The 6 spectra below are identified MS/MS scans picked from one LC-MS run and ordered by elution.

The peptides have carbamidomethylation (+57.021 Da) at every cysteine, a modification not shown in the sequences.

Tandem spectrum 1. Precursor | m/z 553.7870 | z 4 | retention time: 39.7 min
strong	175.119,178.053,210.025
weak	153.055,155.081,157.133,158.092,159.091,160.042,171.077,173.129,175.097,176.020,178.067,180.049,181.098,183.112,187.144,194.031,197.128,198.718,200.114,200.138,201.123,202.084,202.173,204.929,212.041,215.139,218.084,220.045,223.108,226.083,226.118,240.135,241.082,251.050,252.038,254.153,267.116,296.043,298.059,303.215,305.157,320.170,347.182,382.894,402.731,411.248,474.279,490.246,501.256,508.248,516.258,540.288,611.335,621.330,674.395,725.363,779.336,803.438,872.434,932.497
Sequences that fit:
- SLHTSLQSALNQEESLGNKR (prob. 90%)
Formula: C91H154N30O34
What each peak is:
175.119	y1+
303.215	y2+
474.279	y4+
674.395	y6+
803.438	y7+
201.123	b2+
158.092	y1-NH3+
183.112	b2-H2O+
508.248	b5-H2O+
621.330	b6-H2O+
173.129	a2+

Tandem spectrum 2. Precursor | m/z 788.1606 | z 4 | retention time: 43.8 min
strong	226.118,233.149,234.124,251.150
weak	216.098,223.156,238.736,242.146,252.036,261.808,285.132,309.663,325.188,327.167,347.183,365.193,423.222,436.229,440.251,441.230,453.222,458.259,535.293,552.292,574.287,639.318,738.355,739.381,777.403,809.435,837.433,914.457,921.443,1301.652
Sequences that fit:
- LHNAVNAGHIHQVSYITPTSPAHFVPQTI (prob. 90%)
Formula: C143H217N41O40
Organism: Xenopus laevis
What each peak is:
233.149	y2+
458.259	y4+
251.150	b2+
365.193	b3+
436.229	b4+
535.293	b5+
777.403	b8+
914.457	b9+
440.251	y4-H2O+
441.230	y4-NH3+
347.183	b3-H2O+
574.287	b11-NH3++
223.156	a2+
226.118	int(PQ)
285.132	int(HF)
325.188	int(VPQ)
327.167	int(PQT)
453.222	int(PAHF)
552.292	int(PAHFV)

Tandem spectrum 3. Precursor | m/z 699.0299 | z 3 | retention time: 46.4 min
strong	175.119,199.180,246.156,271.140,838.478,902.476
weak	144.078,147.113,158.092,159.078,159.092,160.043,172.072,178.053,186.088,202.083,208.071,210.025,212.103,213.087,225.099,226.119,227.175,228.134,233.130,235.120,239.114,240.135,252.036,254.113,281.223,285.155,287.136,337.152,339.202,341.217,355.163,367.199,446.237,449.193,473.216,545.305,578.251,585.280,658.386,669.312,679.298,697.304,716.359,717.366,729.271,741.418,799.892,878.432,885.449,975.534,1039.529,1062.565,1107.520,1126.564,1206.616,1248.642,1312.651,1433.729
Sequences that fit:
- LLNGVTGQWSHPM(ox)LVAEAR (prob. 98%)
Formula: C92H147N27O27S
What each peak is:
175.119	y1+
246.156	y2+
446.237	y4+
545.305	y5+
658.386	y6+
902.476	y8+
1039.529	y9+
1126.564	y10+
1312.651	y11+
799.892	y14++
227.175	b2+
341.217	b3+
158.092	y1-NH3+
838.478	y8-CH4SO+
885.449	y8-NH3+
975.534	y9-CH4SO+
1062.565	y10-CH4SO+
1248.642	y11-CH4SO+
1433.729	y13-CH4SO+
199.180	a2+
144.078	int(NG-CO)
159.078	int(TG)
172.072	int(NG)
186.088	int(GQ)
225.099	int(SH)
228.134	int(LN)
235.120	int(HP)
271.140	int(NGV)
285.155	int(LNG)
287.136	int(TGQ)
473.216	int(TGQW)
159.092	W immonium

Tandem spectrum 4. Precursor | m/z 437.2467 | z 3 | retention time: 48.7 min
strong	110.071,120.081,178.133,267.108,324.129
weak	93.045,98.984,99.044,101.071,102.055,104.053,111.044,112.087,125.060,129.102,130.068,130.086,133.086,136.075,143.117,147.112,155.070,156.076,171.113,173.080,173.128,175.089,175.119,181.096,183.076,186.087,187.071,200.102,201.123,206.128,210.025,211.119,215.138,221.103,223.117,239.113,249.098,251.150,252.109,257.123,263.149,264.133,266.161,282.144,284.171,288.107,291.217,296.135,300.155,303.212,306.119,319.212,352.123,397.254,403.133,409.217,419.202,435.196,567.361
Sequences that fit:
- MAQGILEGILHK (prob. 90%)
Formula: C58H100N16O16S
What each peak is:
147.112	y1+
284.171	y2+
397.254	y3+
567.361	y5+
129.102	y1-H2O+
130.086	y1-NH3+
266.161	y2-H2O+
175.089	a2+
257.123	int(AQG)
282.144	int(LEG-H2O)
300.155	int(LEG)
101.071	Q immonium
102.055	E immonium
104.053	M immonium
110.071	H immonium

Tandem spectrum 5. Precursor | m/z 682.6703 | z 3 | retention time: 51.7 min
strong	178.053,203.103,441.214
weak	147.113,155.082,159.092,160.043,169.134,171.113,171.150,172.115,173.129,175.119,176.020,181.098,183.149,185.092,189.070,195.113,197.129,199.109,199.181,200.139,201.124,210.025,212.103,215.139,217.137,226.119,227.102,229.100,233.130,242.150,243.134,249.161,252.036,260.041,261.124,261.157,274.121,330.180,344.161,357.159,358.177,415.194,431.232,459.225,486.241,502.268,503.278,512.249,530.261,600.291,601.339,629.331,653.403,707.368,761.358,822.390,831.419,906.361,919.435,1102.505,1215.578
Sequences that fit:
- LEDKMECPVIPPYTAVPS (prob. 90%)
Formula: C91H144N20O29S2
What each peak is:
203.103	y2+
831.419	y8+
243.134	b2+
906.361	b7+
1102.505	b9+
1215.578	b10+
185.092	y2-H2O+
215.139	a2+
357.159	int(CPV)
358.177	int(PPY)
459.225	int(PPYT)
530.261	int(PPYTA)
629.331	int(PPYTAV)

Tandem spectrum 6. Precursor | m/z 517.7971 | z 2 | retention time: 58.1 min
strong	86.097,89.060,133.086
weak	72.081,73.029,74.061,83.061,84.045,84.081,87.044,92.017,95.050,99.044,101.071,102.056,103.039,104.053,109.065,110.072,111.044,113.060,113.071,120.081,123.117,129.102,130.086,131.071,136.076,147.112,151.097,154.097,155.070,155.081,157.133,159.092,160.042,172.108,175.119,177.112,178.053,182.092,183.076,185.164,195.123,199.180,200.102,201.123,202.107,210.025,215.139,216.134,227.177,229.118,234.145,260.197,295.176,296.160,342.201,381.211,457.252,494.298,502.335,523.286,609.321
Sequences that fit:
- QALLDLFSK (prob. 99%)
Formula: C48H79N11O14
Organism: Xenopus laevis
What each peak is:
147.112	y1+
234.145	y2+
381.211	y3+
494.298	y4+
609.321	y5+
200.102	b2+
129.102	y1-H2O+
130.086	y1-NH3+
216.134	y2-H2O+
182.092	b2-H2O+
183.076	b2-NH3+
295.176	b3-H2O+
296.160	b3-NH3+
523.286	b5-H2O+
101.071	a1+
172.108	a2+
342.201	int(LLD)
84.045	Q-NH3 immonium
84.081	K-NH3 immonium
86.097	L/I immonium
120.081	F immonium

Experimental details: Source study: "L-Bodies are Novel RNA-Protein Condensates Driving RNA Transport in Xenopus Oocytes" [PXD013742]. The material is from Xenopus laevis. The study isolates L-bodies, RNA-protein condensates involved in RNA localization in Xenopus oocytes, and characterizes their proteome. Cross-linked stage II oocyte lysate was separated by size-exclusion chromatography, and void-volume fraction pools were immunoprecipitated with antibodies against an hnRNP protein or Staufen, or with control IgG, for LC-MS/MS. Experimental condition: material: oocyte lysate, cross-linked, size-exclusion void-volume fractions; time: stage II oocyte. Proteins were cut into peptides with trypsin. Data were collected on Q Exactive.